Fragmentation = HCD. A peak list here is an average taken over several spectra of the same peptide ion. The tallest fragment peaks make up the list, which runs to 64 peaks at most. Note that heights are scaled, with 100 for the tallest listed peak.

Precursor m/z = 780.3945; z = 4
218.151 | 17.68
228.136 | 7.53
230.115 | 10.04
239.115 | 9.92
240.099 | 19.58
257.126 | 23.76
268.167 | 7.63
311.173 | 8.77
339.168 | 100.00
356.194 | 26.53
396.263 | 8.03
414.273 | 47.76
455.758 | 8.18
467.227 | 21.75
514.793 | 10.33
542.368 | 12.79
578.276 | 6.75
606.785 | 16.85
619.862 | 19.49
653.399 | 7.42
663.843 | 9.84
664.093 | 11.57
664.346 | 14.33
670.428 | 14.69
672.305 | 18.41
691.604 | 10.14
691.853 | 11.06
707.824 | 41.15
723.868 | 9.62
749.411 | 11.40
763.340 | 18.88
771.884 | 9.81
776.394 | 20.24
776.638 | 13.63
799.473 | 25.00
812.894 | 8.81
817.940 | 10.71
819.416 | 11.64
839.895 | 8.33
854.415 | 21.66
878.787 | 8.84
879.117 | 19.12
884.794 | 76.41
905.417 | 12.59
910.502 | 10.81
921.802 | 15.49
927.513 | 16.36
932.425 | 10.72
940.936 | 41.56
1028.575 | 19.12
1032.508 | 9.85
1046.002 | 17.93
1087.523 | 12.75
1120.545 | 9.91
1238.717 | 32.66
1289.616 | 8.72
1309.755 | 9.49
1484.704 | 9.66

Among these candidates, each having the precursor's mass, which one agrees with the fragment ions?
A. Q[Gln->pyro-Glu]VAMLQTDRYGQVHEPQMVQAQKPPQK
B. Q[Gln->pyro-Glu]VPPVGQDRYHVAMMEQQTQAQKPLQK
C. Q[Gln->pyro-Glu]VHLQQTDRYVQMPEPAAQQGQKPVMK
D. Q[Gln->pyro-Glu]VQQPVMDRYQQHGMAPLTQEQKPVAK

D - Q[Gln->pyro-Glu]VQQPVMDRYQQHGMAPLTQEQKPVAK. In terms of matched b and y ions, the counts are 0 for A, 1 for B, 2 for C and 21 for D.

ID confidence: 99%
Fragment annotation: {"y2": 218.151, "y4": 414.273, "y5": 542.368, "y6": 670.428, "y7": 799.473, "y9": 1028.575, "y9^2": 514.793, "y11": 1238.717, "y11^2": 619.862, "y12": 1309.755, "y14^2": 749.411, "y15^2": 817.940, "y21^3": 819.416, "y23^3": 884.794, "b3": 339.168, "b4": 467.227, "b12": 1484.704, "b14^2": 839.895, "b15^2": 905.417, "b16^2": 940.936, "b18^2": 1046.002, "y4-H2O": 396.263, "y6-NH3": 653.399, "y8-NH3": 910.502, "y8-NH3^2": 455.758, "b16-NH3^2": 932.425, "b19-H2O^2": 1087.523, "a3": 311.173, "int. VQ": 228.136, "int. TQ": 230.115, "int. QQ": 257.126, "int. PVA": 268.167, "int. VQQ": 356.194}